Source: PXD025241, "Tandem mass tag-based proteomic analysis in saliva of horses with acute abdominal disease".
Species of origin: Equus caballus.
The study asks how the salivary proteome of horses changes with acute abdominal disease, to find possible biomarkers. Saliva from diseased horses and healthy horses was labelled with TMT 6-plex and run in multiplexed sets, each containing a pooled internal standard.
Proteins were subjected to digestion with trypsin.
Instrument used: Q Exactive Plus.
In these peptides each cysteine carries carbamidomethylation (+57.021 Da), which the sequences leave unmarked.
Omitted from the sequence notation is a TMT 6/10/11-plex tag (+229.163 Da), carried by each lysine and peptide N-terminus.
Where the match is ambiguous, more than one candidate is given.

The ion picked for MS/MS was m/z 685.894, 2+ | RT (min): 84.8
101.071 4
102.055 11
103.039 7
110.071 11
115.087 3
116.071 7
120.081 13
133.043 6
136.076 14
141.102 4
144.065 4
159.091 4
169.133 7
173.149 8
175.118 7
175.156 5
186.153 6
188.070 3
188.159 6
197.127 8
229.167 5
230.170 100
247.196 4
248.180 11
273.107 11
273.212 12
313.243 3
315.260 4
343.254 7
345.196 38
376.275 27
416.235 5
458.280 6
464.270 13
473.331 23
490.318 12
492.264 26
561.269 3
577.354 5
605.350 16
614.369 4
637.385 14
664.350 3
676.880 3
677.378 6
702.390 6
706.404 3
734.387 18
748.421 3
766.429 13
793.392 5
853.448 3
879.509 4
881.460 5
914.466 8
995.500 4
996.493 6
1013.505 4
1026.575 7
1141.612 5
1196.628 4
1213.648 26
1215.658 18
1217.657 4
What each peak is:
- 376.275: y1
- 490.318: y2
- 637.385: y3
- 766.429: y4
- 879.509: y5
- 1026.575: y6
- 345.196: b1
- 492.264: b2
- 605.350: b3
- 734.387: b4
- 881.460: b5
- 995.500: b6
- 748.421: y4-H2O
- 464.270: a2
- 577.354: a3
- 676.880: parent-H2O++
- 677.378: parent-NH3++
- 102.055: immonium E
- 120.081: immonium F
- 230.170: cleaved tag
Interpretation: DFIEFNK
Reliability: 0.90
PTMs: only the fixed ones
Monoisotopic mass: 1369.7647 Da
Matched intensity: 52%
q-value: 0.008
Protein match: Zinc-alpha-2-glycoprotein (AZGP1, A0A3Q2I8Y6)
Protein's organism: Equus caballus
Observed mass: 1369.773 Da